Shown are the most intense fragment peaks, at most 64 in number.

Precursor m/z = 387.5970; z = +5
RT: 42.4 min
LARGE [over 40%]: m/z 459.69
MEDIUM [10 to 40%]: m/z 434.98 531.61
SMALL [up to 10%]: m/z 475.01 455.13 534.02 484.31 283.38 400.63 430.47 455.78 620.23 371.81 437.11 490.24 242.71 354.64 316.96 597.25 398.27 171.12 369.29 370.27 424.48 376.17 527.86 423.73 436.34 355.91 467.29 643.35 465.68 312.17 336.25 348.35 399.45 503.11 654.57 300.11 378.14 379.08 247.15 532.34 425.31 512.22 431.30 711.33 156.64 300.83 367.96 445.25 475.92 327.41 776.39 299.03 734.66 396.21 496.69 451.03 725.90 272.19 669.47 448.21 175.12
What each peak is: 531.61: y9(2+) | 475.01: y8(2+) | 484.31: y4 | 371.81: b6(2+) | 242.71: y4(2+) | 597.25: y5 | 171.12: a2 | 355.91: y6(2+) | 467.29: b4
Shortlist:
* VVHMC[Carbamidomethyl]DMLTHLITAHR, 99%
Calculated monoisotopic mass: 1932.9485 Da; Mass error: +0.1 ppm; Intensity explained: 16%; Cleavages seen: 7 of 15; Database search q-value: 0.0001; Species: Trypanosoma brucei; Observed mass: 1932.949 Da; Stretches of unproven order: V1-M4, C5-D6, T9-H10, T13-R16

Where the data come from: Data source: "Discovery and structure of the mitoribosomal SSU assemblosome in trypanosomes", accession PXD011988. Derived from Trypanosoma brucei brucei TREU927. Experimental condition: strain: TREU927; material: affinity-purified mitoribosomal small subunit assembly intermediate. The protease here was trypsin. Measurements were performed with LTQ Orbitrap Elite as the instrument. The fragment scans are low resolution (about ±0.5 m/z).